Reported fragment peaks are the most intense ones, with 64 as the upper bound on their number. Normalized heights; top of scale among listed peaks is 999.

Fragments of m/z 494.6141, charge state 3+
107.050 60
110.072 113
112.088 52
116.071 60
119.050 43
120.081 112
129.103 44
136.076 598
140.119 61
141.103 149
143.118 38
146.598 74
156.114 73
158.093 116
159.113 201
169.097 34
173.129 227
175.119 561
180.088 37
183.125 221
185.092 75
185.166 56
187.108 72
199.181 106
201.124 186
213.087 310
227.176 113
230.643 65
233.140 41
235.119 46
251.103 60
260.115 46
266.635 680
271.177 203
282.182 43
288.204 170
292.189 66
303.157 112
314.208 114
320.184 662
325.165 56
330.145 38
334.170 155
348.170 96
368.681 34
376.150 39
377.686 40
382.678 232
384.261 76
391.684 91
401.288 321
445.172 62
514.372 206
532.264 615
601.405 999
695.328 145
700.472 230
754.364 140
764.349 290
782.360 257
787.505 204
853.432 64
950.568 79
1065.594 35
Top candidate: (+26.02)-RHPDYSVSLLLR, probable, 90%
PTMs: an acetaldehyde adduct on the N-terminus
Monoisotopic mass: 1480.8150 Da
Precursor mass error: +3.7 ppm
Backbone bonds with an ion: 11 of 11
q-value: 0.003
Taxon: Equus caballus
Precursor neutral mass: 1480.820 Da
Order not shown by the fragments: none
Assigned peaks: 175.119 y1, 288.204 y2, 401.288 y3, 514.372 y4, 601.405 y5, 700.472 y6, 787.505 y7, 950.568 y8, 1065.594 y9, 183.125 b1, 320.184 b2, 532.264 b4, 266.635 b4^2, 695.328 b5, 348.170 b5^2, 782.360 b6, 391.684 b6^2, 158.093 y1-NH3, 271.177 y2-NH3, 384.261 y3-NH3, 303.157 b2-NH3, 764.349 b6-H2O, 382.678 b6-H2O^2, 292.189 a2, 754.364 a6, 159.113 internal-SV-CO, 169.097 internal-SV-H2O, 173.129 internal-SL-CO, 185.092 internal-PD-CO, 187.108 internal-SV, 199.181 internal-LL-CO, 201.124 internal-SL, 213.087 internal-PD, 227.176 internal-LL, 235.119 internal-HP, 251.103 internal-YS, 314.208 internal-SLL, 376.150 internal-PDY, 110.072 Imm-H, 112.088 Imm-R-NH3, 136.076 Imm-Y

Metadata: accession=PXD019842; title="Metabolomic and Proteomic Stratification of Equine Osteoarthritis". The sample analysed here came from Equus caballus. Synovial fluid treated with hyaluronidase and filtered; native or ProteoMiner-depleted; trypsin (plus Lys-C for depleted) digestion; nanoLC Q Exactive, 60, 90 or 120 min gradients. The protein sample was treated with trypsin for digestion. Recorded on Q Exactive.